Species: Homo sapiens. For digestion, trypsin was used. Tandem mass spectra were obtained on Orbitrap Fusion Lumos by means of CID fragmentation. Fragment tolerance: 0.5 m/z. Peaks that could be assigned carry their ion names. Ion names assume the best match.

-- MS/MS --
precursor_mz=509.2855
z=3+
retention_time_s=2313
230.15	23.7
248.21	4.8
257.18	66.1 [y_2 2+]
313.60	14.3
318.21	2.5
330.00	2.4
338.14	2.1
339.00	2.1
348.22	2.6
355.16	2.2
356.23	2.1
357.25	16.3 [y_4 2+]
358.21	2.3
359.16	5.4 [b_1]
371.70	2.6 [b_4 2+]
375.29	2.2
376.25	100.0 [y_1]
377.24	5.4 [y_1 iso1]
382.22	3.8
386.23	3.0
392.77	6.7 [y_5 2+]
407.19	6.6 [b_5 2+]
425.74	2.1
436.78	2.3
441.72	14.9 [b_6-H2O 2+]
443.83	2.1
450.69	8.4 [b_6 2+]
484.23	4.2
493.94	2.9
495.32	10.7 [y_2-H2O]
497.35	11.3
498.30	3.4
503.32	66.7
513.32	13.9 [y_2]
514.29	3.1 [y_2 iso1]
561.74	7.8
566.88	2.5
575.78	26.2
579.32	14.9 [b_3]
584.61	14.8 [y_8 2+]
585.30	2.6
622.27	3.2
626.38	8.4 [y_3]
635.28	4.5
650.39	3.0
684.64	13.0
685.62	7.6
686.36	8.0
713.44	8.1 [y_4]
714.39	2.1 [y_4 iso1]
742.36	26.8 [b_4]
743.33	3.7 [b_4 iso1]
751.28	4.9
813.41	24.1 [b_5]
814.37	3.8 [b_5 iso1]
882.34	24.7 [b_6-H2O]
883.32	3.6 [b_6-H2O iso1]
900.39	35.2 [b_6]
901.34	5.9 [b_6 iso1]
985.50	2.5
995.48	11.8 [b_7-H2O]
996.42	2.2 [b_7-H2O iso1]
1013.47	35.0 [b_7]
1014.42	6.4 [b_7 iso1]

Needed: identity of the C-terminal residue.
K = lysine.

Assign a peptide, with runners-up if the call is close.
* [+229.1629]-EYGYASLHK[+229.1629] (99%)

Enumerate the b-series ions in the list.
b1, b3, b4, b5, b6 and b7.